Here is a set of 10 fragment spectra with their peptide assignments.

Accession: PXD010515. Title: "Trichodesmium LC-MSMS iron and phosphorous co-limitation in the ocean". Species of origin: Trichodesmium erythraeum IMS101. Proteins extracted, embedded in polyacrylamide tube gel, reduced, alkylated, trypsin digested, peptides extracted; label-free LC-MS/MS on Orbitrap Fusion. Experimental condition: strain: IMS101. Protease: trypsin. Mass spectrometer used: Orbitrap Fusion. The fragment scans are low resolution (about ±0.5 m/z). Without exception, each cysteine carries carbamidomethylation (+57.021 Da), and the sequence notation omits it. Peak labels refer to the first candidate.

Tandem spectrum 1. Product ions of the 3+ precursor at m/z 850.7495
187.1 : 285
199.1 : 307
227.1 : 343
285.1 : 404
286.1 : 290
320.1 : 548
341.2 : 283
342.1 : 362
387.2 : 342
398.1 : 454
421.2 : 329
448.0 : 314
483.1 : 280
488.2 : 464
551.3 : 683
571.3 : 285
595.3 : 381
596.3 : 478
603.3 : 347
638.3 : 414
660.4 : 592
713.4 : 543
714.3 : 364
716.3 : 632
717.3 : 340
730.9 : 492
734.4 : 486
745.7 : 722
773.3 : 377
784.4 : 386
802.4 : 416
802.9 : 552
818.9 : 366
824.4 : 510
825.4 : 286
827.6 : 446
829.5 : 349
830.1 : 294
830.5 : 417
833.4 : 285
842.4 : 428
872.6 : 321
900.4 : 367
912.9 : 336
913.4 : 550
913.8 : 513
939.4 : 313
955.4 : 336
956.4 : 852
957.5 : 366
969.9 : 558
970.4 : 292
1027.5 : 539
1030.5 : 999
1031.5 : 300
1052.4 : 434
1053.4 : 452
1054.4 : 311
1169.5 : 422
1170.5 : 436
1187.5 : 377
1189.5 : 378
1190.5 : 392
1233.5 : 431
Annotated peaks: b4 = 387.2; b5-NH3 = 483.1; y5 = 638.3; y14++ = 802.9; y7 = 824.4; y7 isotope = 825.4; y16++ = 913.4; y8 = 939.4; y17++ = 969.9; y9 = 1052.4; y10 = 1189.5; b12 = 1233.5
Sequences that fit:
1) NTGNLLIGYSVTQHLDGECVTMK (confidence 90%)
Mods: only the fixed ones | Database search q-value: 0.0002 | Source protein: Polysaccharide pyruvyl transferase domain-containing protein (Tery_3237, Q10ZH2)

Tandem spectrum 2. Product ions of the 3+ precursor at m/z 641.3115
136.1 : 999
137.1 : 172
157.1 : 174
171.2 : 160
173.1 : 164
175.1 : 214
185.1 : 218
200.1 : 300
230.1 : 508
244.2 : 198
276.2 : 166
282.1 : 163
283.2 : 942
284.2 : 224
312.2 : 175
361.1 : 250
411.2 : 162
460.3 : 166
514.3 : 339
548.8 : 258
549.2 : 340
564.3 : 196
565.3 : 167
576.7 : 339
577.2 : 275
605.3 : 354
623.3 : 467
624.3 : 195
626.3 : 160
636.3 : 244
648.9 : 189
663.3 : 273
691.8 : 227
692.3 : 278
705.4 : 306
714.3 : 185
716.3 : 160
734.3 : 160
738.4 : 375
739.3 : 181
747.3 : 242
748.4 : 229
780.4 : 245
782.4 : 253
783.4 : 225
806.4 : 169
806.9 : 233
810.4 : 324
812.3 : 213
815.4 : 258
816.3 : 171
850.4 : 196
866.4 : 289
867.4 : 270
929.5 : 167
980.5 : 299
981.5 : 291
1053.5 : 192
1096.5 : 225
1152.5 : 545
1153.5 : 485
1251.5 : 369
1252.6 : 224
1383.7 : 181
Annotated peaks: immonium Y = 136.1; y1-H2O = 157.1; y1 = 175.1; y2 = 276.2; a2 = 283.2; y5++ = 312.2; y4 = 460.3; y10++ = 576.7; y5-H2O = 605.3; y5 = 623.3; y5 isotope = 624.3; y11++ = 626.3; y12++ = 692.3; y6 = 738.4; y6 isotope = 739.3; y14++ = 806.9; b14-NH3++ or b14-H2O++ = 815.4; y7 = 866.4; y10 = 1152.5; y10 isotope = 1153.5; y11 = 1251.5; y11 isotope = 1252.6
Sequences that fit:
1) YFTQMVGNDKDYLATR (confidence 99%)
Mods: none | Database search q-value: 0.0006 | Source protein: Beta-ketoacyl synthase (Tery_3821, Q10Y09)

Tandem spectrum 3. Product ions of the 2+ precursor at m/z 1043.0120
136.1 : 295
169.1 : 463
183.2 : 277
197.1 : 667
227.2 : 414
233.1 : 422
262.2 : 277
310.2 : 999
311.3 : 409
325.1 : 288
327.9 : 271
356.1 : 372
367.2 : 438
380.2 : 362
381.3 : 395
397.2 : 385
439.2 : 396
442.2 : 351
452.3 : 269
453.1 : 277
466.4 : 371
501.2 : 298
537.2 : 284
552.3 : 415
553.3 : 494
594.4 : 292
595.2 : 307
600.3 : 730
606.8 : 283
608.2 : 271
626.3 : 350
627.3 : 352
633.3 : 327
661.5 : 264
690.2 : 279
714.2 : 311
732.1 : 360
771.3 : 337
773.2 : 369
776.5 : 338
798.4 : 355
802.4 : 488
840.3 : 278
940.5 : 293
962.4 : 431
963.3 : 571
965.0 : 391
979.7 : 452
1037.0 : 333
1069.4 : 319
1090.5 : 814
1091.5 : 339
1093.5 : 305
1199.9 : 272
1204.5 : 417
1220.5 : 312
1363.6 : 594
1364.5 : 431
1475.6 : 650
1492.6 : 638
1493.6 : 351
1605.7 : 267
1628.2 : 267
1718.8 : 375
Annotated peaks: immonium Y = 136.1; b4 = 367.2; a5 = 452.3; y8-H2O++ or y8-NH3++ = 537.2; y4 = 600.3; y6 = 802.4; y7 = 962.4; y8 = 1090.5; y8 isotope = 1091.5; y10 = 1363.6; y10 isotope = 1364.5; y11 = 1492.6; y11 isotope = 1493.6; y12 = 1605.7; y13 = 1718.8
Sequences that fit:
1) AVPVLIECLQCSDYYVR (confidence 99%)
Mods: only the fixed ones | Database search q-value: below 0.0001 | Source protein: PBS lyase HEAT-like repeat (Tery_5047, Q10UW9)

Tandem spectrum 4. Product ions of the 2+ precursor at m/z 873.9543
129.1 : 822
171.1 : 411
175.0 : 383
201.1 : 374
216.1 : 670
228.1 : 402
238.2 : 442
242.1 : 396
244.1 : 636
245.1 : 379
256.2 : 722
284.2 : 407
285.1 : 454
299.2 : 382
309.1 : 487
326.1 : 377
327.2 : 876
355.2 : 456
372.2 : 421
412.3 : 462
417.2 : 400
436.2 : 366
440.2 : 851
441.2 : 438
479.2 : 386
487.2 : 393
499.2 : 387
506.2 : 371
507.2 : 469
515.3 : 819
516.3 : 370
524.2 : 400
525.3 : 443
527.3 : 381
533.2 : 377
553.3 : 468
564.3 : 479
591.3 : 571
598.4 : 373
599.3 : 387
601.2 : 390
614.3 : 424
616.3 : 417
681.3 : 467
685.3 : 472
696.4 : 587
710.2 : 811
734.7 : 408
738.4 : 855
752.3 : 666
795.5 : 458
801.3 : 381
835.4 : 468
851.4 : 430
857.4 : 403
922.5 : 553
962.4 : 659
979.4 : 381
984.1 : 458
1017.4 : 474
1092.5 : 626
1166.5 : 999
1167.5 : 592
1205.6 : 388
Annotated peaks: b2 = 216.1; a3 = 285.1; b6-NH3 = 525.3; y5 = 591.3; y6 = 738.4; y7 = 851.4; y8 = 979.4; y9 = 1092.5; y10 = 1205.6
Sequences that fit:
1) TNPGTALLQLFNENKS (confidence 90%)
Mods: none | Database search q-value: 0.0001 | Source protein: Indole-3-glycerol phosphate synthase (trpC, Q10ZM7)

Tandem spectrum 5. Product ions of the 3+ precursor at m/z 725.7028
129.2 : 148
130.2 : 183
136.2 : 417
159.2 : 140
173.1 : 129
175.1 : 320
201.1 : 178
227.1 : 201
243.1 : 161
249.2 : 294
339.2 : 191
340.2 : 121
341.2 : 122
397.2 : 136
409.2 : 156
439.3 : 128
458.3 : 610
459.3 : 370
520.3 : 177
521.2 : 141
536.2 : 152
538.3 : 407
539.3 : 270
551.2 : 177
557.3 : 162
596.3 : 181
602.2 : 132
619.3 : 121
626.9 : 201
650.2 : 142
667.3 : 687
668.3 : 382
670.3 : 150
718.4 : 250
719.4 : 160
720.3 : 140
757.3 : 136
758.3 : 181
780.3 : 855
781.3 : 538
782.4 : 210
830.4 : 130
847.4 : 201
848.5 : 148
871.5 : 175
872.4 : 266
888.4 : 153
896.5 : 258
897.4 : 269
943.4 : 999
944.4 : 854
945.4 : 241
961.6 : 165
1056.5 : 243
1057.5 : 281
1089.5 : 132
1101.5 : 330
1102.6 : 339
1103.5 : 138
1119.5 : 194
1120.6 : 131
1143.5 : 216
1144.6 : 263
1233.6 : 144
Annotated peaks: immonium Y = 136.2; y1 = 175.1; y3 = 409.2; y4 = 538.3; b5 = 619.3; y5-NH3 = 650.2; y5 = 667.3; y5 isotope = 668.3; b6 = 718.4; y6 = 780.3; y6 isotope = 781.3; b7-NH3 = 830.4; b7 = 847.4; y7 = 943.4; b8 = 961.6; y8 = 1056.5; b10-H2O = 1101.5; b10 = 1119.5; b10 isotope = 1120.6; y9 = 1143.5
Sequences that fit:
1) KFLETVENASIYLEEYAR (confidence 99%)
Mods: none | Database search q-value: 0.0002 | Source protein: Ferritin and Dps (Tery_2787, Q110V6)

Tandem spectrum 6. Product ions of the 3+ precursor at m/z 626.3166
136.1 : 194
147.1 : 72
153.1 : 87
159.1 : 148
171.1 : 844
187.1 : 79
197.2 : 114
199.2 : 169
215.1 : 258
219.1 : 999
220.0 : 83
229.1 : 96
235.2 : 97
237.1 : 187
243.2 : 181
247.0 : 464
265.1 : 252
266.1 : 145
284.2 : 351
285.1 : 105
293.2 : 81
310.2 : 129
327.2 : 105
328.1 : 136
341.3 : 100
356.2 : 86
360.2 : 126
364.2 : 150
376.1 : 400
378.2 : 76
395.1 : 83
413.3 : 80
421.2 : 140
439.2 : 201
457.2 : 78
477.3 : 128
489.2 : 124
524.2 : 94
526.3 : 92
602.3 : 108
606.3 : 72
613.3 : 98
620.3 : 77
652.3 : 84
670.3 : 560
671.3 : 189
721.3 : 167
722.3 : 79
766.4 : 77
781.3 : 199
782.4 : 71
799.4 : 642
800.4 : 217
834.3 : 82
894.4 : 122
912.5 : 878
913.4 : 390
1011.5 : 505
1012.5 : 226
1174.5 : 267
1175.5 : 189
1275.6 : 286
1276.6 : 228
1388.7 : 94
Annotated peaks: immonium Y = 136.1; y1 = 147.1; a2 = 219.1; b2-H2O = 229.1; b2 = 247.0; y2 = 284.2; b3 = 376.1; y3-H2O = 395.1; y3 = 413.3; y8++ = 457.2; b4 = 489.2; y4 = 526.3; b5 = 602.3; y5 = 613.3; parent-H2O+++ = 620.3; y6-H2O = 652.3; y6 = 670.3; y6 isotope = 671.3; y7-H2O = 781.3; y7 = 799.4; y7 isotope = 800.4; y8-H2O = 894.4; y8 = 912.5; y8 isotope = 913.4; y9 = 1011.5; y9 isotope = 1012.5; y10 = 1174.5; y10 isotope = 1175.5; y11 = 1275.6; y11 isotope = 1276.6; y12 = 1388.7
Sequences that fit:
1) DMEIITYVLEGSLEHK (confidence 99%)
Mods: none | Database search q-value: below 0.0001 | Source protein: Pirin-like (Tery_0103, Q11A70)

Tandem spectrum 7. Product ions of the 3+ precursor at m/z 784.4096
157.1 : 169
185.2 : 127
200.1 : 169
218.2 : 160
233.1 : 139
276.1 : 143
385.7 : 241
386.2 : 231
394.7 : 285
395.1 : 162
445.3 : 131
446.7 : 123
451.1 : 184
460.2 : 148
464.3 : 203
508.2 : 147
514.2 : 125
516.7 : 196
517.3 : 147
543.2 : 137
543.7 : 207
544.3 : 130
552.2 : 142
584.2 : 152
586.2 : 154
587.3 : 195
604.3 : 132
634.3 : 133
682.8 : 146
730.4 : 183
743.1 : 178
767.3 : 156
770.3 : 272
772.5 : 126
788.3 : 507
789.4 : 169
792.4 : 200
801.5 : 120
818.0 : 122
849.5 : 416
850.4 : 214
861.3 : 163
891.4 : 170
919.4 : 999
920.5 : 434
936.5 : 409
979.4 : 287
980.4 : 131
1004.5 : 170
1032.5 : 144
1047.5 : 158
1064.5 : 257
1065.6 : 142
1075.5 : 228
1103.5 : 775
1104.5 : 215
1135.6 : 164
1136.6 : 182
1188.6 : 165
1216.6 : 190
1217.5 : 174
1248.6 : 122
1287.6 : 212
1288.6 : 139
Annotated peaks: y2-H2O = 200.1; y2 = 218.2; b9++ = 394.7; b5 = 445.3; b10++ = 460.2; y4 = 464.3; b11++ = 516.7; b12-H2O++ = 543.2; b12++ = 552.2; b7 = 587.3; y6 = 634.3; b16-H2O++ = 743.1; b9 = 788.3; b9 isotope = 789.4; y8 = 792.4; y9 = 849.5; y9 isotope = 850.4; a10 = 891.4; b10 = 919.4; b10 isotope = 920.5; y10 = 936.5; a11 = 1004.5; b11 = 1032.5; y11-NH3 = 1047.5; y11 = 1064.5; y11 isotope = 1065.6; b12 = 1103.5; b12 isotope = 1104.5; y12 = 1135.6; b13 = 1216.6; b13 isotope = 1217.5; y13 = 1248.6; b14 = 1287.6; b14 isotope = 1288.6
Sequences that fit:
1) RSGGSAANSMIALAQSGGTGIFVAK (confidence 99%)
Mods: none | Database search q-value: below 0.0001 | Source protein: PfkB (Tery_3284, Q10ZC8)

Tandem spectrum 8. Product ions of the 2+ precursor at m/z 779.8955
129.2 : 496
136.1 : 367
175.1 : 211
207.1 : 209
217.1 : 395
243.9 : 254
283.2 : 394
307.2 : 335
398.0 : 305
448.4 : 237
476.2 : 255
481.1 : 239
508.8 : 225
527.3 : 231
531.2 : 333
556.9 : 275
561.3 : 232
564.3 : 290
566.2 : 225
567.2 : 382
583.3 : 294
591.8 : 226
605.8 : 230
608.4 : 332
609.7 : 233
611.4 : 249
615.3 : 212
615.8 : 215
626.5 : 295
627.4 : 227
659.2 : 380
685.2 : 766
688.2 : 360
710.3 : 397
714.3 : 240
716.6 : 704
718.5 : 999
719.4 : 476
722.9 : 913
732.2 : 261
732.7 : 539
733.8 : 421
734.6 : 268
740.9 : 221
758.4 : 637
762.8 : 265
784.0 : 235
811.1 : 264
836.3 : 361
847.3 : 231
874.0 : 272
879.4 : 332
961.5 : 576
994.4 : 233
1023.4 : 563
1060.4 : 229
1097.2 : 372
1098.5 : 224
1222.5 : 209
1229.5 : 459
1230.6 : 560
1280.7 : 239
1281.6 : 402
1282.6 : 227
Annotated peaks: immonium Y = 136.1; y1 = 175.1; b2 = 217.1; y9++ = 531.2; y10++ = 567.2; a6 = 583.3; b6 or y5 = 611.4; y11++ = 615.3; y6 = 710.3; y7 = 847.3; y11 = 1229.5
Sequences that fit:
1) SEIPAITHVDYSAR (confidence 90%)
Mods: none | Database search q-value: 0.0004 | Source protein: Carbamoyltransferase (Tery_1703, Q114V6)

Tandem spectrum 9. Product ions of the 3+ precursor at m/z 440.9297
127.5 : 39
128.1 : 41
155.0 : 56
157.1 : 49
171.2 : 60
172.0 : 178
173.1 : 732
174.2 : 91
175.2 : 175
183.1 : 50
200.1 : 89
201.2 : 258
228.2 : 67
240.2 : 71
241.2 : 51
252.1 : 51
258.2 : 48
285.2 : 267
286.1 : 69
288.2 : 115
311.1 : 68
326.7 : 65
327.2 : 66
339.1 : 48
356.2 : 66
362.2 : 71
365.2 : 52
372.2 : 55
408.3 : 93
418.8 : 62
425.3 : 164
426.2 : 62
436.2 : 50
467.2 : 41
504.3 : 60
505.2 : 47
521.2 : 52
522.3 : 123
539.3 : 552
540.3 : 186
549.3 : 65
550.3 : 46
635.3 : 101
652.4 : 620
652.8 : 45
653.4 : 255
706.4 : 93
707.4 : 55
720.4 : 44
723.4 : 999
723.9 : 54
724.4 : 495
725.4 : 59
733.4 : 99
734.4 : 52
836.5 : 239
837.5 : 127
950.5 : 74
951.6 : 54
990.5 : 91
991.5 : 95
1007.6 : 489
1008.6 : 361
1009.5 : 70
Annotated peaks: y1-H2O = 157.1; a2 = 173.1; y1 = 175.2; b2-H2O = 183.1; b2 = 201.2; y2 = 288.2; y6++ = 362.2; y3-NH3 = 408.3; y7++ = 418.8; y3 = 425.3; y3 isotope = 426.2; y9++ = 504.3; y4-NH3 = 522.3; y4 = 539.3; y4 isotope = 540.3; y5-NH3 = 635.3; y5 = 652.4; y6-NH3 = 706.4; y6-NH3 isotope = 707.4; y6 = 723.4; y7 = 836.5; y7 isotope = 837.5; y8 = 950.5; y8 isotope = 951.6; y9-NH3 = 990.5; y9 = 1007.6; y9 isotope = 1008.6
Sequences that fit:
1) ISIGNLAINHIR (confidence 99%)
Mods: none | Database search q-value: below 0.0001 | Source protein: Transglutaminase-like (Tery_1534, Q115K9)

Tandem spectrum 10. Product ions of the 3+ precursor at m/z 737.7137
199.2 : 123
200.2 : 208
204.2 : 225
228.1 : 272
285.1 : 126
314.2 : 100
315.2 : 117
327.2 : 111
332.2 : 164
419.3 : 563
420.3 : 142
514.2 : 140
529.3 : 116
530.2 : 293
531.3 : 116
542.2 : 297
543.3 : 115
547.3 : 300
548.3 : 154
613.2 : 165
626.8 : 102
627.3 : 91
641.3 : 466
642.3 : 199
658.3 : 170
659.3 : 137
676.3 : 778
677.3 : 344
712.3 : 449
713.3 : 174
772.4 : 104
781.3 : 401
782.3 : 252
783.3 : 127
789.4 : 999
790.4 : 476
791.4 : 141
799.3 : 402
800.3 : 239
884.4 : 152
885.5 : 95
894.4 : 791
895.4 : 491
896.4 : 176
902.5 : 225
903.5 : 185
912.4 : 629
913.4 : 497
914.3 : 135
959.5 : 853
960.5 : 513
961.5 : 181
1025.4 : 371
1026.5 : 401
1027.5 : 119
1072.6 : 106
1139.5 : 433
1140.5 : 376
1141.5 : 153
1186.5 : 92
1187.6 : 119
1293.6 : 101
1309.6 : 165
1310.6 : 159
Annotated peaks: y2 = 204.2; y3-H2O = 314.2; y3-NH3 = 315.2; y3 = 332.2; y4 = 419.3; y4 isotope = 420.3; y5-H2O = 529.3; y5-NH3 = 530.2; y5-NH3 isotope = 531.3; b5 = 542.2; b5 isotope = 543.3; y5 = 547.3; a6 = 613.2; b12++ = 626.8; b6 = 641.3; b6 isotope = 642.3; y6-H2O = 658.3; y6 = 676.3; y6 isotope = 677.3; b7 = 712.3; b7 isotope = 713.3; y7-NH3 = 772.4; b8-H2O = 781.3; b8-H2O isotope = 782.3; y7 = 789.4; y7 isotope = 790.4; b8 = 799.3; b8 isotope = 800.3; a9 = 884.4; b9-H2O = 894.4; b9-H2O isotope = 895.4; y8 = 902.5; b9 = 912.4; y9 = 959.5; y9 isotope = 960.5; b10 = 1025.4; y10 = 1072.6; b11 = 1139.5; b11 isotope = 1140.5; y11 = 1186.5; b13 = 1309.6; b13 isotope = 1310.6
Sequences that fit:
1) SDSDHVASLINLGLIEQSQGK (confidence 99%)
Mods: none | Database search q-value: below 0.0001 | Source protein: Methyltransferase FkbM family (Tery_1251, Q116H8)